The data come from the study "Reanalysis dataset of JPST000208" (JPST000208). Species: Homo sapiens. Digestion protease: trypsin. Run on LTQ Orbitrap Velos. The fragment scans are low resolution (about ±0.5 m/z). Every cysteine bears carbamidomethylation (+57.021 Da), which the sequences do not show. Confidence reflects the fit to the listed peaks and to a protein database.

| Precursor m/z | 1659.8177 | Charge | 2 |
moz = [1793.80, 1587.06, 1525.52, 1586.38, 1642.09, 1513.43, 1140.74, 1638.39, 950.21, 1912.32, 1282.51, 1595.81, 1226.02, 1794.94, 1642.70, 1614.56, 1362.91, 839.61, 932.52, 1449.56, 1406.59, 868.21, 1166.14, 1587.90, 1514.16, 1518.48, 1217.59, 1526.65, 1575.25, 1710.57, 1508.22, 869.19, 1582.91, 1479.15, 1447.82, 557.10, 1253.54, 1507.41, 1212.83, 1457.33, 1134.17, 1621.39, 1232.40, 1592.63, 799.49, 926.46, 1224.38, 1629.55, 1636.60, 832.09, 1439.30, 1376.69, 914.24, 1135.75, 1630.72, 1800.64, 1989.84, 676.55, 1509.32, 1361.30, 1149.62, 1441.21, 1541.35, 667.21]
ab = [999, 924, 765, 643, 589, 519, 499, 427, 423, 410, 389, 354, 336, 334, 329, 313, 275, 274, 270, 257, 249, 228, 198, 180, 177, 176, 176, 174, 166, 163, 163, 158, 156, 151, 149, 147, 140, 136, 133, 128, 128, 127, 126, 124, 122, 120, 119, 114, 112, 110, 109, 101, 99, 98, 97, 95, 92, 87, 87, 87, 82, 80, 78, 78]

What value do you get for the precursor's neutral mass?
Subtract 1.00728 from the m/z and multiply the result by 2: 3317.621 Da.

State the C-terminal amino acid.
Lysine, K.

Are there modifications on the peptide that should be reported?
None to report.

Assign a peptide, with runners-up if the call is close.
* LGLHQQGSEPSYLDRTEQLQAVLCSTMEK 0.99

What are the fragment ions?
868.21: y7
869.19: y7 13C
950.21: b9
1134.17: b11
1226.02: b22^2
1282.51: b23^2
1376.69: y24-H2O^2
1449.56: y25^2
1507.41: b14-H2O
1518.48: y13-H2O or y26^2
1525.52: b14
1526.65: b14 13C
1793.80: y15
1794.94: y15 13C

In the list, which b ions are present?
b9, b11, b14, b22 and b23.

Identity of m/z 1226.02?
m/z 1226.02 is assigned as b22^2, that is, the first 22 residues (LGLHQQGSEPSYLDRTEQLQAV), charge 2+.

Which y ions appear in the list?
y7, y15 and y25.

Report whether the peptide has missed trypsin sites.
1 left uncut: after R15.